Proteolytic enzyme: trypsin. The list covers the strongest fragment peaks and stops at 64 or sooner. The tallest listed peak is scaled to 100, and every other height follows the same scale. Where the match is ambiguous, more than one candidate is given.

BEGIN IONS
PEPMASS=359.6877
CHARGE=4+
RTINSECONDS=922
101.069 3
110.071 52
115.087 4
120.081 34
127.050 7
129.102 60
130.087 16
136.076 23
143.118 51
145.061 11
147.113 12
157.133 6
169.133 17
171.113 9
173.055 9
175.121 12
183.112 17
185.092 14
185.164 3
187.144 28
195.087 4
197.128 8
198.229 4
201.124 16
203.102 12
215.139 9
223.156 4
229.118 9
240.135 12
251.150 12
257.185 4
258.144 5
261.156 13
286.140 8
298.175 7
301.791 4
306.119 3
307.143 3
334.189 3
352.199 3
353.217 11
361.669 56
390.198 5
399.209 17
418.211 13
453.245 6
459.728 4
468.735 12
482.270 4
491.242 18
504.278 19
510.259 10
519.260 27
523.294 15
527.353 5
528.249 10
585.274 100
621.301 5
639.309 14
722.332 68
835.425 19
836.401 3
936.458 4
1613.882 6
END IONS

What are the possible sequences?
LDGLTTLHGEHSR, probability 99%

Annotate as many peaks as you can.
  585.274 y5
  722.332 y6
  361.669 y6++
  110.071 immonium H
  143.118 int GL-CO
  187.144 int LT-CO
  399.209 y3
  201.124 a2
  185.092 int TT-H2O
  418.211 y7++
  468.735 y8++
  203.102 int TT
  175.121 y1
  251.150 int LH
  145.061 int DG-CO
  528.249 y4
  510.259 b10-H2O++
  229.118 b2
  173.055 int DG
  171.113 int GL
  215.139 int LT
  286.140 b3
  197.128 int LT-H2O
  453.245 int TTLH
  258.144 a3
  195.087 int HG
  459.728 y8-H2O++
  936.458 y8
  223.156 int LH-CO
  352.199 int TLH
  334.189 int TLH-H2O